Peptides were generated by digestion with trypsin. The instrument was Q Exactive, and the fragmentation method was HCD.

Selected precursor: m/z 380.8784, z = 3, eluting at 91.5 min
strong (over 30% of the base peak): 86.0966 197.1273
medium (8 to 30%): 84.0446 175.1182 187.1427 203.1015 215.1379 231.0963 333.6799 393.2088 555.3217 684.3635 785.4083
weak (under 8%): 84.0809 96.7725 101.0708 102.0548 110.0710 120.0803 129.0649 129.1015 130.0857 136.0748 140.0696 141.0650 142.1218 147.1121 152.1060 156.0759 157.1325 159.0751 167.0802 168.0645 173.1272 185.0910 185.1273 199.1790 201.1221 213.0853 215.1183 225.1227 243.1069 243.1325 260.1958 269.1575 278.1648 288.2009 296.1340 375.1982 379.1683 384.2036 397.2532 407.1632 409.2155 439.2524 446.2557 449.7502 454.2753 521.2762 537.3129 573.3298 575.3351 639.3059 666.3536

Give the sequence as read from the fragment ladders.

The precursor sits at m/z 380.8784 with charge 3+, so the neutral mass is 1139.613 Da.

In the y series, reading runs from the C-terminus and begins at water plus a proton (19.018):
y1 147.1121: +128.0943 = K
y2 260.1958: +113.0837 = L/I
y3 397.2532: +137.0574 = H
y4 454.2753: +57.0221 = G
y5 555.3217: +101.0464 = T
y6 684.3635: +129.0418 = E
y7 785.4083: +101.0448 = T
Step from the final y ion to the whole peptide (MH+): 355.21 = a stretch of undetermined residues

What the steps support is <gap 355.21>TETGHLK; they leave the rest open. Each L may be isoleucine.

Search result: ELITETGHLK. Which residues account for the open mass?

355.21 Da is ELI, whose residues add up to 355.211.
Its calculated mass is 1139.619 Da, and the precursor gives 1139.613.

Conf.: 99%
Fragment annotation:
m/z 84.0446: imm E-H2O
m/z 84.0809: imm K-NH3
m/z 86.0966: imm L/I
m/z 102.0548: a1+
m/z 110.0710: imm H
m/z 129.1015: y1-H2O+
m/z 130.0857: y1-NH3+
m/z 141.0650: int. TG-H2O
m/z 147.1121: y1+
m/z 159.0751: int. TG
m/z 203.1015: int. TE-CO
m/z 213.0853: int. TE-H2O
m/z 215.1379: a2+
m/z 225.1227: b2-H2O+
m/z 231.0963: int. TE
m/z 243.1325: b2+
m/z 260.1958: y2+
m/z 269.1575: y5-H2O++
m/z 278.1648: y5++
m/z 296.1340: int. TGH
m/z 333.6799: y6-H2O++
m/z 375.1982: parent-NH3+++
m/z 384.2036: y7-H2O++
m/z 393.2088: y7++
m/z 397.2532: y3+
m/z 409.2155: int. TGHL
m/z 439.2524: b4-H2O+
m/z 449.7502: y8++
m/z 454.2753: y4+
m/z 537.3129: y5-H2O+
m/z 555.3217: y5+
m/z 666.3536: y6-H2O+
m/z 684.3635: y6+
m/z 785.4083: y7+